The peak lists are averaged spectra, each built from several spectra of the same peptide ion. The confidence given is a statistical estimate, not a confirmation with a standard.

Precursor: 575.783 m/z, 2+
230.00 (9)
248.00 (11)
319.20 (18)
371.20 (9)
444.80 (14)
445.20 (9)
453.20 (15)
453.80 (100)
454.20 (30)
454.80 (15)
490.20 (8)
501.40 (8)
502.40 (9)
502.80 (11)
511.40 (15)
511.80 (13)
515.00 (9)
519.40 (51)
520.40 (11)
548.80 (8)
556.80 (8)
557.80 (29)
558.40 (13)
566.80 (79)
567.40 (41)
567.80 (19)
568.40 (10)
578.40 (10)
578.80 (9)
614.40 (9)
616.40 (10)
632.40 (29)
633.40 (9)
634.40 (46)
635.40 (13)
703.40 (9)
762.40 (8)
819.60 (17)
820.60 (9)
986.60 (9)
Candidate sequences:
#1 [+42.0106]-SDSGKDTVATK: 99%
Elemental formula: C46H79N13O21; Calculated mass: 1149.5513 Da; Bond coverage: 8 of 10; Residues whose order the peaks leave open: T7-V8, T10-K11
Fragment matches: 453.80 is y9 2+, 566.80 is prec-H2O 2+, 519.40 is y5, 634.40 is y6, 632.40 is b6, 319.20 is y3, 819.60 is y8, 511.40 is y10 2+, 635.40 is y6 M+1, 520.40 is y5 M+1, 248.00 is y2, 616.40 is y6-H2O, 371.20 is b4-H2O, 614.40 is b6-H2O, 820.60 is y8 M+1, 633.40 is b6 M+1, 986.60 is b10-H2O, 502.40 is y5-NH3 or y10-H2O 2+, 762.40 is y7, 501.40 is y5-H2O

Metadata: Sample: Danio rerio. The peptide ions were fragmented by CID. Fragment masses are of low resolution, good to about 0.5 m/z.